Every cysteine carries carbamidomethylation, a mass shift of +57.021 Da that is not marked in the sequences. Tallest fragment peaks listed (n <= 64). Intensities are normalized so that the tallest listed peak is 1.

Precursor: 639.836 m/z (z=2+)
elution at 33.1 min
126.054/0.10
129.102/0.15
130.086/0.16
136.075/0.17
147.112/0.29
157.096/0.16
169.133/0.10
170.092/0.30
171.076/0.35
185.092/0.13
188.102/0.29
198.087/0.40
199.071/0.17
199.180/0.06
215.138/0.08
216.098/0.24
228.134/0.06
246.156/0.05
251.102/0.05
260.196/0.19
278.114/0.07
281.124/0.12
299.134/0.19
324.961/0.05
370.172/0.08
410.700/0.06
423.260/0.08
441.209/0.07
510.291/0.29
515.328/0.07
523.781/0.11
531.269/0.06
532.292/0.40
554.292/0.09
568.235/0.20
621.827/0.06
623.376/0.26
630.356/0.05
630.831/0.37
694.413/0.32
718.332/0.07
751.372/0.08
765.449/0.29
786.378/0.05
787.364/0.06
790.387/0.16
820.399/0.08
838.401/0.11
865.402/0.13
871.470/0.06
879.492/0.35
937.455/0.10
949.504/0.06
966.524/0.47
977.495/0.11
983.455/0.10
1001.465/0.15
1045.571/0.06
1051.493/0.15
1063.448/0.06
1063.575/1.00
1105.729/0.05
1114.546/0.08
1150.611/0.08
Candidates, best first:
1) QSPSNAALSYIK (99%)
Formula: C56H91N15O19
Matched intensity: 74%
Bonds covered: 11 of 11
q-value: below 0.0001
From protein: Uncharacterized protein (Fjoh_2926, A5FFS7)
Precursor neutral mass: 1277.657 Da
Labelled peaks:
mz,ion
1063.58,y(10)
966.52,y(9)
532.29,y(10)++
198.09,b(2)-H2O
630.83,parent-H2O++
879.49,y(8)
694.41,y(6)
765.45,y(7)
147.11,y(1)
510.29,y(4)
188.10,a(2)
623.38,y(5)
216.10,b(2)
568.24,b(6)-NH3
260.20,y(2)
299.13,internal PSN
199.07,b(2)-NH3
136.08,imm. Y
157.10,internal SP-CO
130.09,y(1)-NH3
1001.47,b(10)-H2O
129.10,y(1)-H2O
185.09,internal SP
281.12,internal PSN-H2O
523.78,y(10)-NH3++
838.40,b(9)-H2O
554.29,internal PSNAAL
423.26,y(3)
1114.55,b(11)-H2O
1150.61,y(11)
370.17,internal PSNA
751.37,b(8)-H2O
441.21,internal PSNAA
1045.57,y(10)-H2O
949.50,y(9)-NH3
251.10,internal SY
Likely interfering peptide: LNNFCDAVVAR/2 at m/z 639.82, with b(2) 228.13, y(2) 246.16, y(5) 515.33, y(6) 630.36, y(7) 790.39, y(8) 937.46, y(9) 1051.49

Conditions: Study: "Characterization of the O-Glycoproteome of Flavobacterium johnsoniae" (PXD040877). Sample from Flavobacterium johnsoniae UW101. The sample: strain: UW101; extract: SDS-PAGE gel bands, trypsin digest. Peptides were generated by digestion with trypsin. Instrument | Orbitrap Fusion Lumos.